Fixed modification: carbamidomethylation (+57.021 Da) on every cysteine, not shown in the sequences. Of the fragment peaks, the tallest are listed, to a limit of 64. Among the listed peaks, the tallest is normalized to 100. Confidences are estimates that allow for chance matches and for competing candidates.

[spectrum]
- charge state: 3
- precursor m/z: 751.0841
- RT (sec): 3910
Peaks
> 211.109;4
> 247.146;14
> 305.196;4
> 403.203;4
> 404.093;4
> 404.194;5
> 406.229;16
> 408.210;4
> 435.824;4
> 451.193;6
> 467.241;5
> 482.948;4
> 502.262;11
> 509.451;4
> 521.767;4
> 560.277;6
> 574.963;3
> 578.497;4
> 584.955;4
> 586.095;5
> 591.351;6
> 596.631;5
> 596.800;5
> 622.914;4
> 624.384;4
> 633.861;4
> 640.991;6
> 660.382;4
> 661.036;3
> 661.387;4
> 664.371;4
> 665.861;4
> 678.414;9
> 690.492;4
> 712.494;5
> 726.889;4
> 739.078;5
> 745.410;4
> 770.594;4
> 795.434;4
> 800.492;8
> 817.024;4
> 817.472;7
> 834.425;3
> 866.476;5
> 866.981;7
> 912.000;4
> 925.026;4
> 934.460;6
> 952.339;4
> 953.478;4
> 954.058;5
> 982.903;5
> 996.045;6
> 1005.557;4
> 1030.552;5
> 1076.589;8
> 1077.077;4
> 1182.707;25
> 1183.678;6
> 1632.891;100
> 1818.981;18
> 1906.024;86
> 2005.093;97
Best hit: VFVSSVPESHPLTAPVVVTTGK
P(correct): 90%
Modifications: none; Mass error: +2.0 ppm; Share of listed intensity explained: 65%; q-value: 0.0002; Neutral mass: 2250.230 Da; Order taken from the database: P7-S9, P11-A14, P15-V18, T19-K22
What each peak is: y4 406.229, y8 800.492, y12 1182.707, y13++ 660.382, y16 1632.891, y17++ 866.476, y18 1818.981, y19 1906.024, y20 2005.093, y21++ 1076.589, b2 247.146, b5-H2O 502.262, precursor-NH3+++ 745.410, int. PESH 451.193, y17++ isotope 866.981

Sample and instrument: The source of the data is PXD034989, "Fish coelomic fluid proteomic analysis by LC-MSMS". Protease used: trypsin. Measured on timsTOF Pro.